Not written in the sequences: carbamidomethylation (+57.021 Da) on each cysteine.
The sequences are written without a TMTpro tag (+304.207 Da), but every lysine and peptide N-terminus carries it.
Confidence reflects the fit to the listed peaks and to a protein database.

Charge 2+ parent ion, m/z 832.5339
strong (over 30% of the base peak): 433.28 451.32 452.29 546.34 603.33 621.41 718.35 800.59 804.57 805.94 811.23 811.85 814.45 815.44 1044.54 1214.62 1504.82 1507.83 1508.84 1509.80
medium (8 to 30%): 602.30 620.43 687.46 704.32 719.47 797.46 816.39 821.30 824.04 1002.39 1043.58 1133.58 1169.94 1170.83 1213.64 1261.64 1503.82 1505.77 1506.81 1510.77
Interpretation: AVIVLNEGIK (confidence 90%)
Mods: only the fixed ones
Chemical formula: C64[13C]14H136N14[15N]4O20
Intensity explained: 23%
Backbone bonds with an ion: 4 of 9
Protein match: Carboxypeptidase D (CPD, O75976)
Protein positions: 1230-1239
Precursor neutral mass: 1663.053 Da
Order not shown by the fragments: A1-V4, N6-E7, G8-I9
Peak identities:
621.41,y3
451.32,y1
546.34,y2-H2O
603.33,y3-H2O
800.59,b5
1043.58,b7
1213.64,b9
687.46,b4

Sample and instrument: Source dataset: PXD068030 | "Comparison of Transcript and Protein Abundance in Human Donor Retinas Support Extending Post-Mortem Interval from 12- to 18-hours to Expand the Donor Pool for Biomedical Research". Organism: Homo sapiens. Experimental condition: material: retina (macular punch inferior to fovea); mixed in multiplex: post-mortem interval 12 h and 18 h, 7 donors; fraction: high pH fraction 31% acetonitrile. Peptides were generated by digestion with trypsin. Fragmentation was carried out by CID, with Orbitrap Eclipse as the instrument. Expect fragment mass errors of up to 0.5 m/z.